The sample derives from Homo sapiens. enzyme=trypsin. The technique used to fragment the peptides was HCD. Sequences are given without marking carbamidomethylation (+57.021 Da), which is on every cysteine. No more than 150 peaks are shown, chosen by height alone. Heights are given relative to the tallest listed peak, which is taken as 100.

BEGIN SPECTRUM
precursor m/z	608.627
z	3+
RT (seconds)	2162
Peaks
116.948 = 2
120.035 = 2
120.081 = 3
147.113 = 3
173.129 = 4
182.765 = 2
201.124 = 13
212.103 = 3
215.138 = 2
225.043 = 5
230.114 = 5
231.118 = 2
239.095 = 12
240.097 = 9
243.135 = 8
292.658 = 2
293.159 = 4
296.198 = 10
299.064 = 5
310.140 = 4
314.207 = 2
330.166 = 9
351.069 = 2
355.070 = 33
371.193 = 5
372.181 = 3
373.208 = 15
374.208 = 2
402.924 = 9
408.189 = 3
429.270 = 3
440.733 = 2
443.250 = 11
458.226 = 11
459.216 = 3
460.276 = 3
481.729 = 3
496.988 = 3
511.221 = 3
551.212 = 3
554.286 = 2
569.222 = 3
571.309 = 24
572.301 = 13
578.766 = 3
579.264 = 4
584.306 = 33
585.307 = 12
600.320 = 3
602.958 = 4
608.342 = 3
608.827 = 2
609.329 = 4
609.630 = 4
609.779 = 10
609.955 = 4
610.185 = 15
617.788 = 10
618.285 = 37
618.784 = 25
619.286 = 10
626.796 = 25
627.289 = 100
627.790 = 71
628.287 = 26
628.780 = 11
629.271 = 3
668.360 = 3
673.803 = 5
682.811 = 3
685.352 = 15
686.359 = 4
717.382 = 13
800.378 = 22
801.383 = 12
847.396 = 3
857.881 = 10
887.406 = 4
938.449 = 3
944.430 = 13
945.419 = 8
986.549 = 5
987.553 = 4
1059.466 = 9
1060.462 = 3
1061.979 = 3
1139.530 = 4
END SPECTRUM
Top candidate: ISLEQPPN(+0.98)GSDTPNPEK (confident)
Modified residues: deamidation on N8 | Monoisotopic mass: 1822.8585 Da | Matched intensity: 66% | Precursor neutral mass: 1822.859 Da | Order not shown by the fragments: I1-S2, P13-N14, P15-E16
Ion assignments: 627.289 y12^2+ | 627.790 y12^2+ iso1 | 618.285 y12-H2O^2+ | 584.306 y5 | 628.287 y12^2+ iso2 | 618.784 y12-H2O^2+ iso1 | 571.309 b5 | 800.378 y7 | 373.208 y3 | 685.352 y6 | 201.124 b2 | 944.430 y9 | 585.307 y5 iso1 | 801.383 y7 iso1 | 458.226 int. SLEQ | 443.250 b4 | 296.198 b3-H2O | 619.286 y12-H2O^2+ iso2 | 1059.466 y10 | 330.166 int. SLE | 243.135 int. LE | 371.193 int. LEQ | 602.958 precursor-NH3^3+ | 686.359 y6 iso1 | 579.264 y11^2+ iso1 | 310.140 int. PPN(+0.98) | 887.406 y8 | 173.129 a2 | 1139.530 b11 | 212.103 int. PN | 569.222 int. PPN(+0.98)GSD | 682.811 y13-NH3^2+ | 578.766 y11^2+ | 1060.462 y10 iso1 | 147.113 y1 | 668.360 b6 | 847.396 y16-NH3^2+ | 292.658 y5^2+ | 314.207 b3 | 554.286 b5-NH3 | 215.138 int. LE-CO | 374.208 y3 iso1